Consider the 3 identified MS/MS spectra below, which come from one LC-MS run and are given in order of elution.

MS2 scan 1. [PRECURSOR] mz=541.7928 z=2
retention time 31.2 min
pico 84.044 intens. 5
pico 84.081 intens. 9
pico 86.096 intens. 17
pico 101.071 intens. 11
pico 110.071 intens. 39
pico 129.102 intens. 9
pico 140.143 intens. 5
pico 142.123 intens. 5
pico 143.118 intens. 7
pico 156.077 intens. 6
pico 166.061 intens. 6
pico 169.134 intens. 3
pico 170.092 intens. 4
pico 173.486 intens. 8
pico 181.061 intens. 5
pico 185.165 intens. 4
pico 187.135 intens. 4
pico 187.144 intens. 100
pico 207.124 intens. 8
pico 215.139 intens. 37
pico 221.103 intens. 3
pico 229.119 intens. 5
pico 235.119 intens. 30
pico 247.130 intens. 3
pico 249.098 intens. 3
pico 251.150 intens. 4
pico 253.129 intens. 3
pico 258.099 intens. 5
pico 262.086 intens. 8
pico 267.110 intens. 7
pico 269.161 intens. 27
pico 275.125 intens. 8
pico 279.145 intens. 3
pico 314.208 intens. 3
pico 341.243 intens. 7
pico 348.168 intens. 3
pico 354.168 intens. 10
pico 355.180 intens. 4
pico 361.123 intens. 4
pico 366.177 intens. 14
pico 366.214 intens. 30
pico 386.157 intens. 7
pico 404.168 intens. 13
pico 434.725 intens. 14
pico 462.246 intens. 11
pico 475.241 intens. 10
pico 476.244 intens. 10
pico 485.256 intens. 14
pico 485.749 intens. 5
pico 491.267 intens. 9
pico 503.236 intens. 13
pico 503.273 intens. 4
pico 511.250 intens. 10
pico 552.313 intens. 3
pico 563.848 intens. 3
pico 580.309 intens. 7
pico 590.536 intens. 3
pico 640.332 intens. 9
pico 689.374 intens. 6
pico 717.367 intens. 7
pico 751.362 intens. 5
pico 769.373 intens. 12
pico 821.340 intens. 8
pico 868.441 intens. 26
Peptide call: TLVEHHPHL
Reliability: 99%
Elemental formula: C49H75N15O13
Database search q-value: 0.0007
Ion assignments:
pico 84.044 intens. 5 (imm. E-H2O)
pico 84.081 intens. 9 (n/a)
pico 86.096 intens. 17 (imm. L/I)
pico 101.071 intens. 11 (n/a)
pico 110.071 intens. 39 (imm. H)
pico 129.102 intens. 9 (n/a)
pico 140.143 intens. 5 (n/a)
pico 142.123 intens. 5 (n/a)
pico 143.118 intens. 7 (n/a)
pico 156.077 intens. 6 (n/a)
pico 166.061 intens. 6 (n/a)
pico 169.134 intens. 3 (n/a)
pico 170.092 intens. 4 (n/a)
pico 173.486 intens. 8 (n/a)
pico 181.061 intens. 5 (n/a)
pico 185.165 intens. 4 (n/a)
pico 187.135 intens. 4 (n/a)
pico 187.144 intens. 100 (a2)
pico 207.124 intens. 8 (internal HP-CO)
pico 215.139 intens. 37 (b2)
pico 221.103 intens. 3 (n/a)
pico 229.119 intens. 5 (internal VE)
pico 235.119 intens. 30 (internal HP)
pico 247.130 intens. 3 (internal HH-CO)
pico 249.098 intens. 3 (internal EH-H2O)
pico 251.150 intens. 4 (y2-H2O)
pico 253.129 intens. 3 (n/a)
pico 258.099 intens. 5 (n/a)
pico 262.086 intens. 8 (n/a)
pico 267.110 intens. 7 (internal EH)
pico 269.161 intens. 27 (y2)
pico 275.125 intens. 8 (internal HH)
pico 279.145 intens. 3 (n/a)
pico 314.208 intens. 3 (b3)
pico 341.243 intens. 7 (n/a)
pico 348.168 intens. 3 (internal VEH-H2O)
pico 354.168 intens. 10 (n/a)
pico 355.180 intens. 4 (n/a)
pico 361.123 intens. 4 (n/a)
pico 366.177 intens. 14 (internal VEH)
pico 366.214 intens. 30 (y3)
pico 386.157 intens. 7 (internal EHH-H2O)
pico 404.168 intens. 13 (internal EHH)
pico 434.725 intens. 14 (y7++)
pico 462.246 intens. 11 (n/a)
pico 475.241 intens. 10 (n/a)
pico 476.244 intens. 10 (b8++)
pico 485.256 intens. 14 (n/a)
pico 485.749 intens. 5 (n/a)
pico 491.267 intens. 9 (y8++)
pico 503.236 intens. 13 (internal VEHH)
pico 503.273 intens. 4 (y4)
pico 511.250 intens. 10 (n/a)
pico 552.313 intens. 3 (a5)
pico 563.848 intens. 3 (n/a)
pico 580.309 intens. 7 (b5)
pico 590.536 intens. 3 (n/a)
pico 640.332 intens. 9 (y5)
pico 689.374 intens. 6 (a6)
pico 717.367 intens. 7 (b6)
pico 751.362 intens. 5 (y6-H2O)
pico 769.373 intens. 12 (y6)
pico 821.340 intens. 8 (n/a)
pico 868.441 intens. 26 (y7)

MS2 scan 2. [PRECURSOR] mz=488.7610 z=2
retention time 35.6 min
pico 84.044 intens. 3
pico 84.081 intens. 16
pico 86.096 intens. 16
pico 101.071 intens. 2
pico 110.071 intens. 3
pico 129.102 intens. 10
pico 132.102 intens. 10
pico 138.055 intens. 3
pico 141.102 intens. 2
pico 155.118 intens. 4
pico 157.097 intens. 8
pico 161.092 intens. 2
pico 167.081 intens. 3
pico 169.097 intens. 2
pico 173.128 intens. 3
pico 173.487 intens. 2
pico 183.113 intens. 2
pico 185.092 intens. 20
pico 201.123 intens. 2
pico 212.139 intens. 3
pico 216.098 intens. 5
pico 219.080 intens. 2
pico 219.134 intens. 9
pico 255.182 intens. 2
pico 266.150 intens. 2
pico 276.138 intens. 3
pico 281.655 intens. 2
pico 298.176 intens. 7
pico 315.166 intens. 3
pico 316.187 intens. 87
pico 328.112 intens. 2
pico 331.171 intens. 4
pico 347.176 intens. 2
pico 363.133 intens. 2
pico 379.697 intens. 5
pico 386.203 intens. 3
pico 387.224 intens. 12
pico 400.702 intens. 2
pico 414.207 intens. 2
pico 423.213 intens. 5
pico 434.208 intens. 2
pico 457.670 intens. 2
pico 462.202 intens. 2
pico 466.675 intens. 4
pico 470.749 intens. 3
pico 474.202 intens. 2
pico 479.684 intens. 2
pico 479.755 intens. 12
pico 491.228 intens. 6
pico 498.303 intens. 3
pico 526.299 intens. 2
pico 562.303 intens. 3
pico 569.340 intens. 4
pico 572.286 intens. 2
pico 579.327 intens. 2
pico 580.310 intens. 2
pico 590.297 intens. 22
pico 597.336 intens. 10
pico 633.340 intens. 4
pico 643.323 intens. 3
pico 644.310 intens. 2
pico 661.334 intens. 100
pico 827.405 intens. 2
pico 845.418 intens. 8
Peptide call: KM[Oxidation]SQVAPSL
Reliability: 99%
Elemental formula: C41H73N11O14S
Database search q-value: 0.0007
Ion assignments:
pico 84.044 intens. 3 (imm. Q-NH3)
pico 84.081 intens. 16 (imm. K-NH3)
pico 86.096 intens. 16 (imm. L/I)
pico 101.071 intens. 2 (imm. Q)
pico 110.071 intens. 3 (n/a)
pico 129.102 intens. 10 (n/a)
pico 132.102 intens. 10 (y1)
pico 138.055 intens. 3 (n/a)
pico 141.102 intens. 2 (internal AP-CO)
pico 155.118 intens. 4 (n/a)
pico 157.097 intens. 8 (internal PS-CO)
pico 161.092 intens. 2 (n/a)
pico 167.081 intens. 3 (internal PS-H2O)
pico 169.097 intens. 2 (internal AP)
pico 173.128 intens. 3 (n/a)
pico 173.487 intens. 2 (n/a)
pico 183.113 intens. 2 (n/a)
pico 185.092 intens. 20 (internal PS)
pico 201.123 intens. 2 (y2-H2O)
pico 212.139 intens. 3 (b2-CH4SO)
pico 216.098 intens. 5 (internal SQ)
pico 219.080 intens. 2 (n/a)
pico 219.134 intens. 9 (y2)
pico 255.182 intens. 2 (n/a)
pico 266.150 intens. 2 (n/a)
pico 276.138 intens. 3 (b2)
pico 281.655 intens. 2 (n/a)
pico 298.176 intens. 7 (y3-H2O)
pico 315.166 intens. 3 (internal SQV)
pico 316.187 intens. 87 (y3)
pico 328.112 intens. 2 (n/a)
pico 331.171 intens. 4 (b6++)
pico 347.176 intens. 2 (n/a)
pico 363.133 intens. 2 (internal M[Oxidation]SQ)
pico 379.697 intens. 5 (b7++)
pico 386.203 intens. 3 (internal SQVA)
pico 387.224 intens. 12 (y4)
pico 400.702 intens. 2 (n/a)
pico 414.207 intens. 2 (b8-H2O++)
pico 423.213 intens. 5 (b8++)
pico 434.208 intens. 2 (n/a)
pico 457.670 intens. 2 (n/a)
pico 462.202 intens. 2 (internal M[Oxidation]SQV)
pico 466.675 intens. 4 (n/a)
pico 470.749 intens. 3 (n/a)
pico 474.202 intens. 2 (b4-NH3)
pico 479.684 intens. 2 (n/a)
pico 479.755 intens. 12 (prec-H2O++)
pico 491.228 intens. 6 (b4)
pico 498.303 intens. 3 (n/a)
pico 526.299 intens. 2 (b5-CH4SO)
pico 562.303 intens. 3 (a5)
pico 569.340 intens. 4 (n/a)
pico 572.286 intens. 2 (b5-H2O)
pico 579.327 intens. 2 (n/a)
pico 580.310 intens. 2 (n/a)
pico 590.297 intens. 22 (b5)
pico 597.336 intens. 10 (b6-CH4SO)
pico 633.340 intens. 4 (a6)
pico 643.323 intens. 3 (b6-H2O)
pico 644.310 intens. 2 (b6-NH3)
pico 661.334 intens. 100 (b6)
pico 827.405 intens. 2 (b8-H2O)
pico 845.418 intens. 8 (b8)

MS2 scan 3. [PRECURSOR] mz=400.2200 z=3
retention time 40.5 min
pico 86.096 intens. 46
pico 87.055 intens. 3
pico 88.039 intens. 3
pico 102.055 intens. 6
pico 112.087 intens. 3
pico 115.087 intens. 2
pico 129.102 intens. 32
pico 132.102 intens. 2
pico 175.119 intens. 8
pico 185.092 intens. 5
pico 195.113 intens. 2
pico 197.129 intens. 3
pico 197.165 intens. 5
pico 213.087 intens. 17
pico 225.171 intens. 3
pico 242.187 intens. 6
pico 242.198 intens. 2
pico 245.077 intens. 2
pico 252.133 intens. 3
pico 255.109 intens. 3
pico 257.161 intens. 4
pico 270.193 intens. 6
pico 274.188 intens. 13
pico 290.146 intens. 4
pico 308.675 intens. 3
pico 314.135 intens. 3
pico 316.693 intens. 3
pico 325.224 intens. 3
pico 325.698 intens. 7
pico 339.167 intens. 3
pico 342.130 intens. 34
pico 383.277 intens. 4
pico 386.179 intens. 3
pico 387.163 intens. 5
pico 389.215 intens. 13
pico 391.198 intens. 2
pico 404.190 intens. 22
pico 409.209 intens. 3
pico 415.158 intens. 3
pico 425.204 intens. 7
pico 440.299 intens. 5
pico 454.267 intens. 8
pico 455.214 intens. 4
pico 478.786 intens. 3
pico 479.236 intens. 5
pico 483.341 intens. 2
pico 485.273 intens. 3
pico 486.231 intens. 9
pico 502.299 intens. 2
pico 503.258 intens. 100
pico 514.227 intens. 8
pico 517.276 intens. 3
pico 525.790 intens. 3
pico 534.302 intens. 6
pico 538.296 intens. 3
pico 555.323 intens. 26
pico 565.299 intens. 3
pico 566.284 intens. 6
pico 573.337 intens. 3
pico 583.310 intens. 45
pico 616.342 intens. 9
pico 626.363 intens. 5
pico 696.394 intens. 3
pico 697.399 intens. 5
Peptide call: KIPDEINDRV
Reliability: 99%
Elemental formula: C51H87N15O18
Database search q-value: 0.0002
Ion assignments:
pico 86.096 intens. 46 (imm. L/I)
pico 87.055 intens. 3 (imm. N)
pico 88.039 intens. 3 (imm. D)
pico 102.055 intens. 6 (imm. E)
pico 112.087 intens. 3 (imm. R-NH3)
pico 115.087 intens. 2 (n/a)
pico 129.102 intens. 32 (n/a)
pico 132.102 intens. 2 (n/a)
pico 175.119 intens. 8 (n/a)
pico 185.092 intens. 5 (internal PD-CO)
pico 195.113 intens. 2 (y3++)
pico 197.129 intens. 3 (n/a)
pico 197.165 intens. 5 (n/a)
pico 213.087 intens. 17 (internal PD)
pico 225.171 intens. 3 (n/a)
pico 242.187 intens. 6 (b2)
pico 242.198 intens. 2 (n/a)
pico 245.077 intens. 2 (internal DE)
pico 252.133 intens. 3 (y4++)
pico 255.109 intens. 3 (n/a)
pico 257.161 intens. 4 (y2-NH3)
pico 270.193 intens. 6 (n/a)
pico 274.188 intens. 13 (y2)
pico 290.146 intens. 4 (n/a)
pico 308.675 intens. 3 (y5++)
pico 314.135 intens. 3 (n/a)
pico 316.693 intens. 3 (n/a)
pico 325.224 intens. 3 (n/a)
pico 325.698 intens. 7 (n/a)
pico 339.167 intens. 3 (n/a)
pico 342.130 intens. 34 (internal PDE)
pico 383.277 intens. 4 (n/a)
pico 386.179 intens. 3 (internal NDR)
pico 387.163 intens. 5 (n/a)
pico 389.215 intens. 13 (y3)
pico 391.198 intens. 2 (n/a)
pico 404.190 intens. 22 (n/a)
pico 409.209 intens. 3 (n/a)
pico 415.158 intens. 3 (n/a)
pico 425.204 intens. 7 (n/a)
pico 440.299 intens. 5 (n/a)
pico 454.267 intens. 8 (b4)
pico 455.214 intens. 4 (internal IPDE)
pico 478.786 intens. 3 (n/a)
pico 479.236 intens. 5 (y8++)
pico 483.341 intens. 2 (n/a)
pico 485.273 intens. 3 (n/a)
pico 486.231 intens. 9 (y4-NH3)
pico 502.299 intens. 2 (n/a)
pico 503.258 intens. 100 (y4)
pico 514.227 intens. 8 (n/a)
pico 517.276 intens. 3 (n/a)
pico 525.790 intens. 3 (n/a)
pico 534.302 intens. 6 (n/a)
pico 538.296 intens. 3 (n/a)
pico 555.323 intens. 26 (n/a)
pico 565.299 intens. 3 (b5-H2O)
pico 566.284 intens. 6 (b5-NH3)
pico 573.337 intens. 3 (n/a)
pico 583.310 intens. 45 (b5)
pico 616.342 intens. 9 (y5)
pico 626.363 intens. 5 (n/a)
pico 696.394 intens. 3 (b6)
pico 697.399 intens. 5 (n/a)
Probably mixed in: RLIGDAAKNQL (3+), giving y1 = 132.102; b2 = 270.193; b3 = 383.277; b4 = 440.299; y4 = 502.299; b5 = 555.323; y5 = 573.337; b6 = 626.363; b7 = 697.399

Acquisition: The biological material was derived from Homo sapiens. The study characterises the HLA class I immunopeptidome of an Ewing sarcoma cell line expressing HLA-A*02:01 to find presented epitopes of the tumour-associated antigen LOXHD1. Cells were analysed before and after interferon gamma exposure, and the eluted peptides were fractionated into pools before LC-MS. Conditions of this sample: run type: fraction series; strain: SK-N-MC expressing HLA-A*02:01; material: cells; health: Ewing sarcoma; treatment: interferon gamma; dose: 100 IU/mL; time: 24 h; extract: HLA class I peptides (bb7.2 immunoprecipitation); fraction: 5. The analysis was done without digesting the sample with a protease. MS/MS on Orbitrap Fusion, fragmentation by HCD.